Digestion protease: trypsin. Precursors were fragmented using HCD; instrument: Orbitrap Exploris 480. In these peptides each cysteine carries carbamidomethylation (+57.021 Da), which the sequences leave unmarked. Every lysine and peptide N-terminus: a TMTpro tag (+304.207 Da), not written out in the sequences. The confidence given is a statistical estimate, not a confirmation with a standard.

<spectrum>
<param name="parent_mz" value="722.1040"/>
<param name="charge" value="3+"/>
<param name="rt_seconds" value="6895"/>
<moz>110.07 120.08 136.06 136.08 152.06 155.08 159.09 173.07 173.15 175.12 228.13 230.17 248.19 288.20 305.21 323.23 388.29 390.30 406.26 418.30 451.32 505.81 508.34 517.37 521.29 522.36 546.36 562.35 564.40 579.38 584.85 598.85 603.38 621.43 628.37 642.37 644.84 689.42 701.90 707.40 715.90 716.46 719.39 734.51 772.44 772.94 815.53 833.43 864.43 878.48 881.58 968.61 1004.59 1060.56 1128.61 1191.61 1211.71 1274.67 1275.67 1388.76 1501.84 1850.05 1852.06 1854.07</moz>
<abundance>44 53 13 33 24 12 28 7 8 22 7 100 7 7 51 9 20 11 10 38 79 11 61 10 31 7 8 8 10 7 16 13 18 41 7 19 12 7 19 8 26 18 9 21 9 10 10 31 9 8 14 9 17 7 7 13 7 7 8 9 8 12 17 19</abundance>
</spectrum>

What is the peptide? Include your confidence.
TDKGWSFLLGK 99%

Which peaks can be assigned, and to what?
451.32 is y1, 508.34 is y2, 621.43 is y3, 734.51 is y4, 881.58 is y5, 968.61 is y6, 1211.71 is y8, 406.26 is b1, 521.29 is b2, 505.81 is b4++, 598.85 is b5++, 642.37 is b6++, 715.90 is b7++, 772.44 is b8++, 120.08 is F immonium, 159.09 is W immonium, 305.21 is whole tag, 772.94 is b8++ isotope

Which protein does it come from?
Leucyl-cystinyl aminopeptidase (LNPEP, Q9UIQ6), residues 870 to 880.

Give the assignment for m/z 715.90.
m/z 715.90 = b7++; the first 7 residues (TDKGWSF), charge 2+.